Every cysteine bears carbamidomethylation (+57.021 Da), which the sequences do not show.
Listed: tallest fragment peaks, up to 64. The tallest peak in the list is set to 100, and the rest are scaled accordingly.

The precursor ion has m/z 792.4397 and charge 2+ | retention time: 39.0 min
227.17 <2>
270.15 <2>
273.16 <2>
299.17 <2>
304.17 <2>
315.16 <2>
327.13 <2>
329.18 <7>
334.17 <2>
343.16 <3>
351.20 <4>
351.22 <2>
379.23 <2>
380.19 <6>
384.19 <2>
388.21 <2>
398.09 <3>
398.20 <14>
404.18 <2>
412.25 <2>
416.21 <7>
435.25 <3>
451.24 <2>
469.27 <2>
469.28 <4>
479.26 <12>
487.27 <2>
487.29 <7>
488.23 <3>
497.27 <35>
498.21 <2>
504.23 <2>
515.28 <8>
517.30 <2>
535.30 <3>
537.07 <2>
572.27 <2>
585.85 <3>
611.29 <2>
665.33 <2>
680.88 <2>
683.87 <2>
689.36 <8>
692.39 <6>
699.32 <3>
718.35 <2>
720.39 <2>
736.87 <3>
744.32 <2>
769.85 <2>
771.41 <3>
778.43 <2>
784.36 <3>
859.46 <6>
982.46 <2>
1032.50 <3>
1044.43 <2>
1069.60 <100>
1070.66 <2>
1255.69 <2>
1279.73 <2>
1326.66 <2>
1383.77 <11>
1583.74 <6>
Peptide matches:
1. TVQSVPLAVSVVGGDR | 90%
Mods: none
Elemental formula: C68H118N20O23
Theoretical neutral mass: 1582.8679 Da
Intensity explained: 63%
Cleavages seen: 7 of 15
Species: Caulobacter vibrioides
Measured neutral mass: 1582.865 Da
Specificity: one end was not made by the enzyme
Peak identities: 1069.60 is y11; 497.27 is b5-H2O; 398.20 is b4-H2O; 1383.77 is y14; 515.28 is b5; 689.36 is y7; 416.21 is b4; 329.18 is b3; 692.39 is y14++; 859.46 is y9; 535.30 is y11++; 771.41 is y8-NH3; 1255.69 is y13; 315.16 is internal VQS; 683.87 is y14-NH3++; 404.18 is y4; 778.43 is b8-H2O

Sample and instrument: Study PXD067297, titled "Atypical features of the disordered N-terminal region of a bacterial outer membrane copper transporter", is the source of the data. The sample was sourced from Caulobacter vibrioides NA1000. Experimental condition: strain: NA1000; medium: PYE. Digest: trypsin. Note that the instrument was timsTOF Pro.